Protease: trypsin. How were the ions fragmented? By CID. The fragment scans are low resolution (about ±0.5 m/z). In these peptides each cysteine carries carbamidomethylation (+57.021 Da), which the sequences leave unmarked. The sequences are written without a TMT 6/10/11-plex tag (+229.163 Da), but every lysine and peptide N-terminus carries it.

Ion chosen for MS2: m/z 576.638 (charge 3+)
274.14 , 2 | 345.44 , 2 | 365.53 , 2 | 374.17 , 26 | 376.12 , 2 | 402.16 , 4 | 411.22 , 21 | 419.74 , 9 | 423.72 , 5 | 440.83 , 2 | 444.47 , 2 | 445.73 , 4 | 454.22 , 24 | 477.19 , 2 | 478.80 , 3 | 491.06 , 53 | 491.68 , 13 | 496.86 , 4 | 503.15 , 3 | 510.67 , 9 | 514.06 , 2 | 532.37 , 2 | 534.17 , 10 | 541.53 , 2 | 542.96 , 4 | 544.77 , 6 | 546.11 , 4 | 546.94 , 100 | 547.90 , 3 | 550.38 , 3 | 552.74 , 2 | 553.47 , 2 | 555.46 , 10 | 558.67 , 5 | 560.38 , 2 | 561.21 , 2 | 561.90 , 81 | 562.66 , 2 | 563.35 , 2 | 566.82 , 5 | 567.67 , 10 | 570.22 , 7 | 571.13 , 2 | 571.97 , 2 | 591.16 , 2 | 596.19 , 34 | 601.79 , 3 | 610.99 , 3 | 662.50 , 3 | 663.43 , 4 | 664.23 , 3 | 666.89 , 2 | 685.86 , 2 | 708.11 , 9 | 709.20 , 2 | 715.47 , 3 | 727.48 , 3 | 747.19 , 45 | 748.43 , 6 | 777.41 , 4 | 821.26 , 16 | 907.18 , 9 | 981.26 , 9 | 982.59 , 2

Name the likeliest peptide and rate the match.
- DVTYICPFTGAVR (confidence 99%)

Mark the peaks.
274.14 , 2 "y2" | 345.44 , 2 "?" | 365.53 , 2 "?" | 374.17 , 26 "y7^2" | 376.12 , 2 "?" | 402.16 , 4 "?" | 411.22 , 21 "b5^2" | 419.74 , 9 "?" | 423.72 , 5 "?" | 440.83 , 2 "?" | 444.47 , 2 "?" | 445.73 , 4 "?" | 454.22 , 24 "y8^2" | 477.19 , 2 "?" | 478.80 , 3 "?" | 491.06 , 53 "b6^2" | 491.68 , 13 "?" | 496.86 , 4 "?" | 503.15 , 3 "y5" | 510.67 , 9 "y9^2" | 514.06 , 2 "?" | 532.37 , 2 "?" | 534.17 , 10 "?" | 541.53 , 2 "?" | 542.96 , 4 "?" | 544.77 , 6 "?" | 546.11 , 4 "?" | 546.94 , 100 "?" | 547.90 , 3 "?" | 550.38 , 3 "?" | 552.74 , 2 "?" | 553.47 , 2 "?" | 555.46 , 10 "?" | 558.67 , 5 "?" | 560.38 , 2 "?" | 561.21 , 2 "?" | 561.90 , 81 "?" | 562.66 , 2 "?" | 563.35 , 2 "?" | 566.82 , 5 "?" | 567.67 , 10 "?" | 570.22 , 7 "?" | 571.13 , 2 "?" | 571.97 , 2 "?" | 591.16 , 2 "?" | 596.19 , 34 "?" | 601.79 , 3 "?" | 610.99 , 3 "?" | 662.50 , 3 "?" | 663.43 , 4 "?" | 664.23 , 3 "?" | 666.89 , 2 "?" | 685.86 , 2 "?" | 708.11 , 9 "b4" | 709.20 , 2 "b4 M+1" | 715.47 , 3 "?" | 727.48 , 3 "?" | 747.19 , 45 "y7" | 748.43 , 6 "?" | 777.41 , 4 "?" | 821.26 , 16 "b5" | 907.18 , 9 "y8" | 981.26 , 9 "b6" | 982.59 , 2 "?"

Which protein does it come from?
Phosphatidylinositol-3,5-bisphosphate 3-phosphatase MTMR2 (Mtmr2, Q9Z2D1), residues 90 to 102.

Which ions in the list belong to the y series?
y2, y5, y7, y8 and y9.

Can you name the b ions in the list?
b4, b5 and b6.